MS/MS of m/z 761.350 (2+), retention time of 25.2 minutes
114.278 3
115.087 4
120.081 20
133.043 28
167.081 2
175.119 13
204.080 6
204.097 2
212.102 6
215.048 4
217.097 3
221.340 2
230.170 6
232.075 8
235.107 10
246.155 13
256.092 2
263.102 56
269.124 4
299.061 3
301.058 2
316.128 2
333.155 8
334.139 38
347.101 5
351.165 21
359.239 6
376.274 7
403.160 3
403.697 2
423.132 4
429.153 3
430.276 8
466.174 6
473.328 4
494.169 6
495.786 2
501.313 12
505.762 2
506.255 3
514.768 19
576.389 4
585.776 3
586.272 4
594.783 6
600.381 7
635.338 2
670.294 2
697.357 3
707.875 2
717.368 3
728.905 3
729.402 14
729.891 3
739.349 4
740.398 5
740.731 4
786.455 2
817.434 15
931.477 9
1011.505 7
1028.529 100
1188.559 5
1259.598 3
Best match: FDAC(cam)PNGC(cam)VAAIAR
Certainty: confident
Other contenders: none
Elemental formula: C63H100N20O20S2
Calculated monoisotopic mass: 1520.6864 Da
Bonds covered: 11 of 13
From protein: Dissimilatory-type sulfite reductase subunit alpha (dsrA, A0A6P1ZMT0)
Position in protein: 218-231
Taxon: Oceanidesulfovibrio marinus
Observed mass: 1520.685 Da
Explained peaks:
m/z 120.08: imm F
m/z 133.04: imm C(cam)
m/z 175.12: y1
m/z 204.08: internal-AC(cam)-CO
m/z 212.10: internal-PN
m/z 232.08: internal-AC(cam)
m/z 235.11: a2
m/z 246.16: y2
m/z 263.10: b2
m/z 269.12: internal-PNG
m/z 316.13: b3-H2O
m/z 334.14: b3
m/z 347.10: internal-DAC(cam)
m/z 359.24: y3
m/z 429.15: internal-C(cam)PNG
m/z 430.28: y4
m/z 466.17: a4
m/z 494.17: b4
m/z 501.31: y5
m/z 506.26: y10-NH3++
m/z 514.77: y10++
m/z 586.27: y11-NH3++
m/z 594.78: y11++
m/z 600.38: y6
m/z 817.43: y8
m/z 931.48: y9
m/z 1011.51: y10-NH3
m/z 1028.53: y10
m/z 1188.56: y11
m/z 1259.60: y12

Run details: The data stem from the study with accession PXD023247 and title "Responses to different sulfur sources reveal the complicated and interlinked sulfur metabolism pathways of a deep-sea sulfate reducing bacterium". The sample was obtained from Oceanidesulfovibrio marinus. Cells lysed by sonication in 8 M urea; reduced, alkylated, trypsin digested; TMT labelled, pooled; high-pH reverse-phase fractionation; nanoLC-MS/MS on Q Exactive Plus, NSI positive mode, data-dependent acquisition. Sample details: run type: fraction series; strain: CS1; material: cells. Protein digestion was performed with trypsin. The instrument was Q Exactive Plus, and the fragmentation method was HCD.